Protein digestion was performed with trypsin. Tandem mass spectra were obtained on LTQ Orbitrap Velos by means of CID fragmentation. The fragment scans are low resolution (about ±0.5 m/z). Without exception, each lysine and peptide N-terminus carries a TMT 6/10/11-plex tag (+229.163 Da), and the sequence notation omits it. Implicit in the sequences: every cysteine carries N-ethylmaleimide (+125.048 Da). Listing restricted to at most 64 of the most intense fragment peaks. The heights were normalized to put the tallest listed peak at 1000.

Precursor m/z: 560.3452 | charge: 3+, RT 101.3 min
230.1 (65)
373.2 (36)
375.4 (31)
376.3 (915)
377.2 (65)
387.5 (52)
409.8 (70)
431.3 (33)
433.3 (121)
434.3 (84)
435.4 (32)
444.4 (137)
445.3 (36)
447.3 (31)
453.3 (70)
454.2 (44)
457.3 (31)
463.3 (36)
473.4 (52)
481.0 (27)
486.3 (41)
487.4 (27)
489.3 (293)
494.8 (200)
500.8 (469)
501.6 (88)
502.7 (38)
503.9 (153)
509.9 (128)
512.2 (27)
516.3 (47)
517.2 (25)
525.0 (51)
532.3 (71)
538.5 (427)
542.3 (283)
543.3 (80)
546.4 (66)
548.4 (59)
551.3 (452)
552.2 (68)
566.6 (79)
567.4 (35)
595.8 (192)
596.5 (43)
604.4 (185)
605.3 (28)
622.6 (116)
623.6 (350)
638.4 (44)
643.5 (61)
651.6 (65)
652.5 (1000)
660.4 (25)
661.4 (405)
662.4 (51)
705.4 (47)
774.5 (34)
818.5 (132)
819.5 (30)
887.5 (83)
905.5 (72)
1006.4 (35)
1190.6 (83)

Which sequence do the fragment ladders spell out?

Precursor m/z 560.3452 at 3+ works out to 1678.014 Da neutral mass.

y fragments, read from the C-terminus, starting with one water and one proton (19.018):
y1 376.3: +357.3 = K(+229.16)
y2 489.3: +113.0 = L/I
y3 604.4: +115.1 = D
y4 661.4: +57.0 = G
y5 774.5: +113.1 = L/I
Subtracting the last y ion from MH+: 904.5 = residues not identified by this step

The b ladder begins at 1.007 (a proton) and is read from the N-terminus:
b? 705.4: +704.4 = residues not identified by this step
b? 818.5: +113.1 = L/I
b? 905.5: +87.0 = S
b? 1190.6: +285.1 = possibly C(+125.05) + G, or E + R, or V + W
From the last b ion to the whole peptide (MH+, less water): 470.4 = possibly K(+229.16) + L/I

That gives [gap 704.4]LSLGDLK; these steps do not settle the rest. I and L are not distinguished.

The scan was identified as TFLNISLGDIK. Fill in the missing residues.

704.4 = [TMT6plex]-TFLN (calculated 704.406)
Calculated mass 1678.007 Da; observed 1678.014 Da.

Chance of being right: 98%
Peak identities:
m/z 652.5: b(10)++
m/z 376.3: y(1)
m/z 500.8: b(7)-H2O++
m/z 538.5: b(8)++
m/z 661.4: y(4)
m/z 489.3: y(2)
m/z 595.8: b(9)++
m/z 604.4: y(3)
m/z 444.4: b(6)-H2O++
m/z 818.5: b(5)
m/z 509.9: b(7)++
m/z 1190.6: b(9)
m/z 887.5: b(6)-H2O
m/z 905.5: b(6)
m/z 409.8: b(5)++
m/z 453.3: b(6)++
m/z 377.2: y(1) isotope
m/z 662.4: y(4) isotope
m/z 705.4: b(4)
m/z 774.5: y(5)
m/z 431.3: y(6)++
m/z 819.5: b(5) isotope
m/z 605.3: y(3) isotope